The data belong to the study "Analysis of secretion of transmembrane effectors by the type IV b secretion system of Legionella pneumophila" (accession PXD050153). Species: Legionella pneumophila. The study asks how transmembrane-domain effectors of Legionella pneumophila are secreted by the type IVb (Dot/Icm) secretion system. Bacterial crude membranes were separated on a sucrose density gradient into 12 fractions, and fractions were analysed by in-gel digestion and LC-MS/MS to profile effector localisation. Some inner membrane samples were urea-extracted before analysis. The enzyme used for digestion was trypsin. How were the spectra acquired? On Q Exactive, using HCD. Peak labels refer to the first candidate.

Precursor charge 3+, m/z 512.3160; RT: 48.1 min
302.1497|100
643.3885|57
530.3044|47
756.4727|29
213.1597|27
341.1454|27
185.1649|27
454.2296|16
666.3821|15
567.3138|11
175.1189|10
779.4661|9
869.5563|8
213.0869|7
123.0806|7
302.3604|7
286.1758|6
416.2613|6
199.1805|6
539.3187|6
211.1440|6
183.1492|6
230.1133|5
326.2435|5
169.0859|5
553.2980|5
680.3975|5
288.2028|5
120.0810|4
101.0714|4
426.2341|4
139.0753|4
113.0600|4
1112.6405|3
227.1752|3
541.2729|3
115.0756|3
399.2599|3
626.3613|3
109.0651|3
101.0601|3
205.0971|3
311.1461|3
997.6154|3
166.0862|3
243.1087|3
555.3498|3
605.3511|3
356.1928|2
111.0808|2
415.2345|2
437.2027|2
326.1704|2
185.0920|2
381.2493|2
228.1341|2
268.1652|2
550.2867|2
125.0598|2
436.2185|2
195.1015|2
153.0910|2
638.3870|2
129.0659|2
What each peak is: 175.1189 y1, 288.2028 y2, 416.2613 y3, 530.3044 y4, 643.3885 y5, 756.4727 y6, 869.5563 y7, 997.6154 y8, 1112.6405 y9, 605.3511 y10^2, 213.1597 b2, 326.2435 b3, 666.3821 b6, 779.4661 b7, 626.3613 y5-NH3, 185.1649 a2, 638.3870 a6, 183.1492 internal-IP-CO, 185.0920 internal-PD-CO, 199.1805 internal-LL-CO, 211.1440 internal-IP, 213.0869 internal-PD, 227.1752 internal-LL, 228.1341 internal-IN, 243.1087 internal-NQ, 326.1704 internal-IPD, 341.1454 internal-PDQ, 356.1928 internal-INQ, 454.2296 internal-IPDQ, 567.3138 internal-PDQLL, 680.3975 internal-PDQLLI, 101.0714 Q immonium
Best candidate: LVIPDQLLINQLR
Posterior probability: 0.99
Other contenders: none found
PTMs: none
Elemental formula: C70H123N19O19
Calculated mass: 1533.9243 Da
Precursor mass error: +1.2 ppm
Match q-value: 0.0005
Species: Legionella pneumophila